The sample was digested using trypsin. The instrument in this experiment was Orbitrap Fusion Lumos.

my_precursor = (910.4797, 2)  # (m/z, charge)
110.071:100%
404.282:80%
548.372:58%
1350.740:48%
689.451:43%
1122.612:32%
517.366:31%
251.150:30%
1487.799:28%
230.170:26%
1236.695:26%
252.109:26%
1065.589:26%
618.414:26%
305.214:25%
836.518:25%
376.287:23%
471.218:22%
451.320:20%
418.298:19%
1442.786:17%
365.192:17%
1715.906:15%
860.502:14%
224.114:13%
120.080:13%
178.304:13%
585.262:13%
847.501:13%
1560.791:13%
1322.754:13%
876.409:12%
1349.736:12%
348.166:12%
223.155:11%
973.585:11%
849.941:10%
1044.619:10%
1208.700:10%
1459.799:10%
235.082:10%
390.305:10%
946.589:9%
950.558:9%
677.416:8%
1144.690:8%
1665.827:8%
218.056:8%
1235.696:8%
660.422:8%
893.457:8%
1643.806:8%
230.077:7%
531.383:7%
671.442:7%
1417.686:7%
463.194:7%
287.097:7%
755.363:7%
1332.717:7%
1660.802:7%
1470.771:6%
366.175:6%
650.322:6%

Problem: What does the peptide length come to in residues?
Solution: 14 residues long.

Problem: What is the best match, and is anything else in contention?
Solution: (+304.21)-VITAFNDGLNHLDS
Chance of being right: 99%

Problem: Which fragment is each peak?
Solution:
* 110.071 = imm(H)
* 404.282 = b1
* 689.451 = b4
* 1122.612 = b8
* 517.366 = b2
* 251.150 = int(HL)
* 252.109 = int(NH)
* 1065.589 = b7
* 618.414 = b3
* 305.214 = tag ion
* 836.518 = b5
* 376.287 = a1
* 471.218 = y4
* 365.192 = int(LNH)
* 224.114 = int(NH-CO)
* 120.080 = imm(F)
* 585.262 = y5
* 1349.736 = b10
* 223.155 = int(HL-CO)
* 950.558 = b6
* 1235.696 = b9
* 230.077 = int(ND)
* 671.442 = b4-H2O
* 287.097 = int(NDG)
* 755.363 = y7
* 1332.717 = b10-NH3
* 366.175 = int(HLD)

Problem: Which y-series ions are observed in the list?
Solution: y4, y5 and y7.

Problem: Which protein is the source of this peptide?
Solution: Hemoglobin subunit beta-1 (Hbb-b1, P02088), residues 68 to 81; number of other genes with the same peptide: 2.

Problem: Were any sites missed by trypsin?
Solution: Missed cleavages: none.